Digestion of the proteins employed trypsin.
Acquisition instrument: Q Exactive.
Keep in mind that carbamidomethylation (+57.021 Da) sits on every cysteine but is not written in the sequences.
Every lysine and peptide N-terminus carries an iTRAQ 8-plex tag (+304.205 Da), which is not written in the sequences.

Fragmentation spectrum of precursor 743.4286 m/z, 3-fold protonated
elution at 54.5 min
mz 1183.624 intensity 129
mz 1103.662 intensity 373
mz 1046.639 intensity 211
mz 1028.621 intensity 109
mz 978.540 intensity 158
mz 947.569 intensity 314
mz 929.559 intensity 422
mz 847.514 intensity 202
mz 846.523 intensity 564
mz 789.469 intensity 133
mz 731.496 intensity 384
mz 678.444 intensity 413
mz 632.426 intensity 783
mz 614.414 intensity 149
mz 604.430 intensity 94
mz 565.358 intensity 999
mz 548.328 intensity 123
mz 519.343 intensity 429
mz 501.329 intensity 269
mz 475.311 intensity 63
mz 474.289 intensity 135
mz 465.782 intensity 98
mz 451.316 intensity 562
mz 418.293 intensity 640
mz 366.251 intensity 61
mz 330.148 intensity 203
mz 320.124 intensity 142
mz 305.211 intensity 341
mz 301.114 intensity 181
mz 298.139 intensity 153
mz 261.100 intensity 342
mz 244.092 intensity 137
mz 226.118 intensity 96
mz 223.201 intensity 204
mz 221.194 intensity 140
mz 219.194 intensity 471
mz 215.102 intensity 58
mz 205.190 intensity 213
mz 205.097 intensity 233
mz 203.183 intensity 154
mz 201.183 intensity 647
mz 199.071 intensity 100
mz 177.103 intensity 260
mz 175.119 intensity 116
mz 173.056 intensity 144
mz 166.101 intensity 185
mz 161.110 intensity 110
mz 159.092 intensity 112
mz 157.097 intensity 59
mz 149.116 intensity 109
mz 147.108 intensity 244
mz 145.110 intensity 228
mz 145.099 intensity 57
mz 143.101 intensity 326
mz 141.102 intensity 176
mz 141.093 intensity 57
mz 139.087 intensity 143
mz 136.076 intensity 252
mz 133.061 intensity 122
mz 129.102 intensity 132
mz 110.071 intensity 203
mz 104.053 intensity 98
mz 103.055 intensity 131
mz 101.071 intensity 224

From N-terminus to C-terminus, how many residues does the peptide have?
Its length is 15 residues.

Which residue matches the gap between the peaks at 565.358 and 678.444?
Delta = 113.086; match: leucine or isoleucine (L/I) (residue mass 113.084).

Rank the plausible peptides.
LTIVDTVGFGDQINK 0.99

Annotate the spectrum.
- 101.07: Imm-Q
- 129.10: VG-CO internal
- 157.10: VG internal
- 173.06: GD internal
- 177.10: GF-CO internal
- 205.10: GF internal
- 215.10: VD internal
- 244.09: DQ internal
- 301.11: GDQ internal
- 305.21: tag ion
- 320.12: FGD internal
- 418.29: b1
- 451.32: y1
- 501.33: b2-H2O
- 519.34: b2
- 548.33: y2-NH3
- 565.36: y2
- 604.43: a3
- 614.41: b3-H2O
- 632.43: b3
- 678.44: y3
- 731.50: b4
- 789.47: y4-NH3
- 846.52: b5
- 929.56: b6-H2O
- 947.57: b6
- 978.54: y6
- 1028.62: b7-H2O
- 1046.64: b7
- 1103.66: b8

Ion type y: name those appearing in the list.
y1, y2, y3 and y6.

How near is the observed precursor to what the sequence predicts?
Since the calculated m/z is 743.4297, the error works out to -1.5 ppm.